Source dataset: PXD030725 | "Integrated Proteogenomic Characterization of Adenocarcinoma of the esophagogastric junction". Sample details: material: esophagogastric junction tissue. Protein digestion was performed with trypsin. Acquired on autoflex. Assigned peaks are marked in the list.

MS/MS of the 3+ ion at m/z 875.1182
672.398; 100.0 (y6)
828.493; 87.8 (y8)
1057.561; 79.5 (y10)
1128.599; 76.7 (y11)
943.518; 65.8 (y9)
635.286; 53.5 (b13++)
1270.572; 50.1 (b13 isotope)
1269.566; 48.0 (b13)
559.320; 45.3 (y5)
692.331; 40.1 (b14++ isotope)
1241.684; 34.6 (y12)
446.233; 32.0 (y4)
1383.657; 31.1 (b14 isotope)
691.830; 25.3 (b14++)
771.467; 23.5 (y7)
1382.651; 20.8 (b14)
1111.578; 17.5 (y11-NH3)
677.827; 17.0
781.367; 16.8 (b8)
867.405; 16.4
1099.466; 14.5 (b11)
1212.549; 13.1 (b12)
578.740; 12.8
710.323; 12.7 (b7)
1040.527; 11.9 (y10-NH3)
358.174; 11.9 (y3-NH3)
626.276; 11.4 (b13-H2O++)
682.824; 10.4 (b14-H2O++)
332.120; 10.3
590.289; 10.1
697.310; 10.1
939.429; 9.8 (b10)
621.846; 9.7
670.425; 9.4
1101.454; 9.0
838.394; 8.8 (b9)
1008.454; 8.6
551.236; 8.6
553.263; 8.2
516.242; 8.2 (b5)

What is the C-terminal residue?
It is arginine (R).

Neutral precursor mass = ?
Mass (neutral) 2622.333 Da, computed as (m/z − 1.00728) × 3.

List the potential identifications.
AMEAIGHAGTC(cam)LGILANDGVLLAAER
Confidence: 99%

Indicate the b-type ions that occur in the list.
b5, b7, b8, b9, b10, b11, b12, b13 and b14.